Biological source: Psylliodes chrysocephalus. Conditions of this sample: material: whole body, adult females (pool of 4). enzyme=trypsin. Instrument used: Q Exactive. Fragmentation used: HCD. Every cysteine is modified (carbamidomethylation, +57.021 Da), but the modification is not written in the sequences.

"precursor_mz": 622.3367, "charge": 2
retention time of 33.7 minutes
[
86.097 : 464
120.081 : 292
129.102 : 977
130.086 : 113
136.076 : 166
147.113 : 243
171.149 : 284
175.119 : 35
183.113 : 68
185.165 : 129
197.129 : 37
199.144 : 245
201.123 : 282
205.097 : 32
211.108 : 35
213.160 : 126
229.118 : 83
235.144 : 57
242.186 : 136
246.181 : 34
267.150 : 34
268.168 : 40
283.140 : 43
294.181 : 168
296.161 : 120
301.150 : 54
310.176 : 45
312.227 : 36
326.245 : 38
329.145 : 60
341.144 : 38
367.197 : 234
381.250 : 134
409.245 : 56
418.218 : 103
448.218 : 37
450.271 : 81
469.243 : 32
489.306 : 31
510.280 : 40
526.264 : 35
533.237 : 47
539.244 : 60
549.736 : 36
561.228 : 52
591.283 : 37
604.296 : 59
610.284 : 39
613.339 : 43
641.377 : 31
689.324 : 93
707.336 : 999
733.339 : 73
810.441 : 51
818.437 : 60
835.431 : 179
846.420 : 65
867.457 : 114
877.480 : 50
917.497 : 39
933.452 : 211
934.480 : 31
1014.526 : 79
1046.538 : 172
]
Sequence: [-17.0265]-QLALKPAGDGYK (prob. 0.99)
Mods: cyclisation to pyroglutamate on the N-terminus
Formula: C57H90N14O17
Calculated monoisotopic mass: 1242.6608 Da
Error: -1.6 ppm
Share of listed intensity explained: 55%
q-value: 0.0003
From protein: Peptidyl-prolyl cis-trans isomerase (PSYICH_LOCUS11068, A0A9P0D631)
Location: 82-93
Organism: Psylliodes chrysocephalus
Precursor neutral mass: 1242.659 Da
Residues whose order the peaks leave open: Q1-L2, G8-D9
Marked peaks:
707.336: y7
129.102: y1-H2O
86.097: immonium L/I
147.113: y1
367.197: y3
835.431: y8
136.076: immonium Y
381.250: a4
296.161: b3
130.086: y1-NH3
418.218: y8++
689.324: y7-H2O
539.244: y5
409.245: b4
561.228: int PAGDGY
877.480: b9
310.176: y2
613.339: p-H2O++
510.280: y10++
268.168: a3
610.284: y6
341.144: int PAGD
197.129: a2
Likely also present: VVISIENEDVK (2+, m/z 622.84): b2 199.144, y2 246.181, b3 312.227, y5 604.296, y6 733.339, y7 846.420, y8 933.452, y9 1046.538